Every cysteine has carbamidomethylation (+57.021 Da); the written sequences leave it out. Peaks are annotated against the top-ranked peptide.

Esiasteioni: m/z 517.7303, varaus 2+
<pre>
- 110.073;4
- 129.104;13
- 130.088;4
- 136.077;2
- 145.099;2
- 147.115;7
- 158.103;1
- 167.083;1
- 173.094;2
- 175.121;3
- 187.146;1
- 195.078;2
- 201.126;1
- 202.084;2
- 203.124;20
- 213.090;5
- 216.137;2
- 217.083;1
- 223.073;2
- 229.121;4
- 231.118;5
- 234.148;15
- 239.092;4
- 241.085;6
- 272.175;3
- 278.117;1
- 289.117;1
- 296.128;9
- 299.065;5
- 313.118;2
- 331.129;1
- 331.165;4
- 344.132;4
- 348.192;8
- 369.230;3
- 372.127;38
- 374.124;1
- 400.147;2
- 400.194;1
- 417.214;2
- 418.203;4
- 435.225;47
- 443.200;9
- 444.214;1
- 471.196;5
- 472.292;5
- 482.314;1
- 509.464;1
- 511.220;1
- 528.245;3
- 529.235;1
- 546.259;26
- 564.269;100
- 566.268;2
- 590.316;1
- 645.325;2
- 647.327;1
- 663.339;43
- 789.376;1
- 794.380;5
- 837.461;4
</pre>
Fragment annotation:
147.12	y1 +K
234.15	y2 +S
348.19	y3 +N
435.23	y4 +S
564.27	y5 +E
663.34	y6 +V
794.38	y7 +M
241.09	b2 +[Gln->pyro-Glu]-QE
372.13	b3 +M
471.20	b4 +V
129.10	y1-H2O
130.09	y1-NH3
216.14	y2-H2O
331.17	y3-NH3
417.21	y4-H2O
418.20	y4-NH3
546.26	y5-H2O
645.33	y6-H2O
223.07	b2-H2O
213.09	a2
344.13	a3
443.20	a4
201.13	int. VE-CO
202.08	int. SN
203.12	int. MV-CO
217.08	int. ES
229.12	int. VE
231.12	int. MV
289.12	int. SNS
313.12	int. ESN-H2O
331.13	int. ESN
Sequence: [Gln->pyro-Glu]-QEMVESNSK
Confidence in the match: almost certain
Modified residues: cyclisation to pyroglutamate on the N-terminus | Error: +7.2 ppm | Cleavages seen: 7 of 8 | From protein: Interleukin-17 receptor A (IL17RA, Q96F46) | Location: 434-442 | Stretches of unproven order: Q1-E2

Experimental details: The sample analysed here came from Homo sapiens. enzyme=trypsin. The fragmentation method was HCD.